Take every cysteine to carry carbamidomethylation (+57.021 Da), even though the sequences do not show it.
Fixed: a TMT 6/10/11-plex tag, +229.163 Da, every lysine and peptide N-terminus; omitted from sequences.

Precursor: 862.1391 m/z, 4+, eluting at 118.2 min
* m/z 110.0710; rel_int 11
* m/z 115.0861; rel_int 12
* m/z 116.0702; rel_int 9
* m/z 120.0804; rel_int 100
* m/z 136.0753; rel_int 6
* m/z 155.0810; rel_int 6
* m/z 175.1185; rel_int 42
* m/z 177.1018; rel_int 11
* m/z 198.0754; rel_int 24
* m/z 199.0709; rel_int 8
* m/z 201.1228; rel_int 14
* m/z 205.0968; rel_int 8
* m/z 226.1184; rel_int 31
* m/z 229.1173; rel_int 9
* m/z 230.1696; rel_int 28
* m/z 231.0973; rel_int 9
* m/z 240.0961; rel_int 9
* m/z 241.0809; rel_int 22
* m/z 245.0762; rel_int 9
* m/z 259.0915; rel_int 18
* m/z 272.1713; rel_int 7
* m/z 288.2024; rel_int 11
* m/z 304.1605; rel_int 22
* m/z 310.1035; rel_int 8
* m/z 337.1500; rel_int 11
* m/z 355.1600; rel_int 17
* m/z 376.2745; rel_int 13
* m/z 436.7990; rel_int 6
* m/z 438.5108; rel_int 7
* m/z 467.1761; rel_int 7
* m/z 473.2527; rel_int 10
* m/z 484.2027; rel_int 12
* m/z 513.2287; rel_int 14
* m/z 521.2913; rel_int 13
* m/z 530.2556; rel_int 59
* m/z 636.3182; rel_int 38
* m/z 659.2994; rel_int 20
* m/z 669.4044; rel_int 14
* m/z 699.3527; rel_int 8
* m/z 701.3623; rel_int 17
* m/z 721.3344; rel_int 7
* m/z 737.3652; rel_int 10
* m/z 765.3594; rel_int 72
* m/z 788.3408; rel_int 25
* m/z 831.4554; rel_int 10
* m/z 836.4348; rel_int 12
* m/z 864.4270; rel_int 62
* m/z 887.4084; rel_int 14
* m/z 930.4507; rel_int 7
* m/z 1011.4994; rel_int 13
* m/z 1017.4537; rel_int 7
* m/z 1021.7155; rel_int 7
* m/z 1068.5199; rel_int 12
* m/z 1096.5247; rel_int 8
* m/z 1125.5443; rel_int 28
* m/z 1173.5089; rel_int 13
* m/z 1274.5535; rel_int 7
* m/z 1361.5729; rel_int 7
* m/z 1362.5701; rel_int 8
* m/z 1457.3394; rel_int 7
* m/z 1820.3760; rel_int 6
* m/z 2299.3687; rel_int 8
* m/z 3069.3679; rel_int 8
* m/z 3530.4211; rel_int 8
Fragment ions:
y_1: 175.1185
y_2: 304.1605
y_4: 530.2556
y_5: 659.2994
y_6: 788.3408
y_7: 887.4084
y_11: 1361.5729
b_2: 521.2913
b_3: 636.3182
b_4: 765.3594
b_5: 864.4270
b_6: 1011.4994
b_7: 1068.5199
b_8: 1125.5443
y_4-NH3: 513.2287
a_4: 737.3652
a_5: 836.4348
FG-CO internal: 177.1018
VT internal: 201.1228
FG internal: 205.0968
PQ internal: 226.1184
EV internal: 229.1173
TE internal: 231.0973
EE-H2O internal: 241.0809
DE internal: 245.0762
EE internal: 259.0915
EPQ-H2O internal: 337.1500
EPQ internal: 355.1600
EPQE internal: 484.2027
imm. F: 120.0804
imm. Y: 136.0753
intact tag: 230.1696
y_11 M+1: 1362.5701
Likeliest peptide: YQDEVFGGFVTEPQEESEEEVEEPEER [secure, 99%]
Mods: only the fixed ones | Monoisotopic mass: 3444.5208 Da | Error: +1.9 ppm | Intensity explained: 73% | Bonds covered: 14 of 26 | Stretches of unproven order: Y1-Q2, F9-E16, S17-E20, P24-E25

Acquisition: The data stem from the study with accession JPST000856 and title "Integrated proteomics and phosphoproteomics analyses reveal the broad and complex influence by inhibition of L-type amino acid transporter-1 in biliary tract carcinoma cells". The sample derives from Homo sapiens. Recorded for this sample: strain: HuCCT1; material: biliary tract cancer cells; extract: whole proteome. Enzymatic digestion was performed using trypsin. Data acquired on Q Exactive.